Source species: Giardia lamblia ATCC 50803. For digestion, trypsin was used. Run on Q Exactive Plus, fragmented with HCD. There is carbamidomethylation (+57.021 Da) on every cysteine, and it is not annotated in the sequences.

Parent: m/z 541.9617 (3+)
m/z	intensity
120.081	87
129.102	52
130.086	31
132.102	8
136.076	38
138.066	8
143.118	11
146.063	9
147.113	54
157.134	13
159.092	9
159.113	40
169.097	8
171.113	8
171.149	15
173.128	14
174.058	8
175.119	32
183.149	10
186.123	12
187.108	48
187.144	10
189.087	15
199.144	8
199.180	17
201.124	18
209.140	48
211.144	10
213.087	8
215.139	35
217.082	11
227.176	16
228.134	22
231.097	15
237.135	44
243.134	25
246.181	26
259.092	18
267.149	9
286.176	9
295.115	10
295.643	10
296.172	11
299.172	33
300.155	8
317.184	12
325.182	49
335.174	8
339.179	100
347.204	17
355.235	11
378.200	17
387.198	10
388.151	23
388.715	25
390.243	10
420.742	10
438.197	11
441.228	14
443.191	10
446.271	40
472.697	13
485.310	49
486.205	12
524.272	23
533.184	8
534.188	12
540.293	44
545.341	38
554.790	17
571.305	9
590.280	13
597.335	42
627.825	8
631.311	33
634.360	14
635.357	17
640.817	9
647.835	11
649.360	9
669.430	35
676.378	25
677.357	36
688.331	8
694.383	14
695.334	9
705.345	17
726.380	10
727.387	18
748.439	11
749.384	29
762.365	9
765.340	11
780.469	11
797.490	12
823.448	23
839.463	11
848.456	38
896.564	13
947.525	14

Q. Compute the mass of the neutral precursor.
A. In daltons, 1622.863, from (m/z − 1.00728) × 3.

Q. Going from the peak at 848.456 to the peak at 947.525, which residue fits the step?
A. Subtraction gives 99.069, which matches the residue mass of valine (V) (99.068).

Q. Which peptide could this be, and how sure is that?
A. HVVFGHVVDGMTVVK [99%]

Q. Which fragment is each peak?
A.
120.081 → immonium F
129.102 → y1-H2O
130.086 → y1-NH3
147.113 → y1
173.128 → y3++
209.140 → a2
215.139 → y4-NH3++
237.135 → b2
246.181 → y2
339.179 → b6++
388.715 → b7++
441.228 → internal-VFGH
524.272 → b10++
540.293 → b5
571.305 → y11++
631.311 → b12-H2O++
634.360 → y6
649.360 → a6
677.357 → b6
749.384 → y7
848.456 → y8
947.525 → y9

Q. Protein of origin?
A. Peptidyl-prolyl cis-trans isomerase (GL50803_0017000, A8BJP8, Giardia intestinalis), residues 142 to 156.

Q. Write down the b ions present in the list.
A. b2, b5, b6, b7 and b10.

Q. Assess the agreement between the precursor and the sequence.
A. Expected m/z 541.9607; deviation +1.8 ppm.

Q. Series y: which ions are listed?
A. y1, y2, y3, y6, y7, y8, y9 and y11.